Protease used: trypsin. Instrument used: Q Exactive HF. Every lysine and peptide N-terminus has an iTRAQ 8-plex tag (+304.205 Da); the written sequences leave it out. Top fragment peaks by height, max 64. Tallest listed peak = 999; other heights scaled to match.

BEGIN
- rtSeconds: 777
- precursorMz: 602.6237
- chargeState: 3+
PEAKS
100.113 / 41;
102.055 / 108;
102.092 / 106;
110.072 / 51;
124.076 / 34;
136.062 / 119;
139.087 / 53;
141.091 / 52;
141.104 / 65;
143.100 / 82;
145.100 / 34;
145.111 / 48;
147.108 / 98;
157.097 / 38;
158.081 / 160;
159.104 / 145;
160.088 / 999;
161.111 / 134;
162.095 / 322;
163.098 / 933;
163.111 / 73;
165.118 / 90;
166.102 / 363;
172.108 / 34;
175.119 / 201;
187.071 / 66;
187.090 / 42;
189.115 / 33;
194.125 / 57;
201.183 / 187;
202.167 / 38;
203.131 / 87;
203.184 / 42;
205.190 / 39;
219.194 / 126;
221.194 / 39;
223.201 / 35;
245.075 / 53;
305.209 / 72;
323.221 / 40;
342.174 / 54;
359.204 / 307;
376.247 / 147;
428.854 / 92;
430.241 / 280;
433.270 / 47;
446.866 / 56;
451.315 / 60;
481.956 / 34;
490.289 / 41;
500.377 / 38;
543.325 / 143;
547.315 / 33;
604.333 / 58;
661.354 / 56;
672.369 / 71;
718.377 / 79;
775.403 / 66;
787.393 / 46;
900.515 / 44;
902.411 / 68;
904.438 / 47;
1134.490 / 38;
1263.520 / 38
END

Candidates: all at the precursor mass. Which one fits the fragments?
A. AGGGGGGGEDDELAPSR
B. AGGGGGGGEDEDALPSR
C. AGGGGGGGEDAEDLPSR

Answer: A

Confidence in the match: 99%
Fragment assignments: 175.119 -> y1, 359.204 -> y3, 430.241 -> y4, 543.325 -> y5, 672.369 -> y6, 787.393 -> y7, 902.411 -> y8, 376.247 -> b1, 433.270 -> b2, 490.289 -> b3, 547.315 -> b4, 604.333 -> b5, 661.354 -> b6, 718.377 -> b7, 775.403 -> b8, 904.438 -> b9, 1134.490 -> b11, 1263.520 -> b12, 342.174 -> y3-NH3, 102.055 -> Imm-E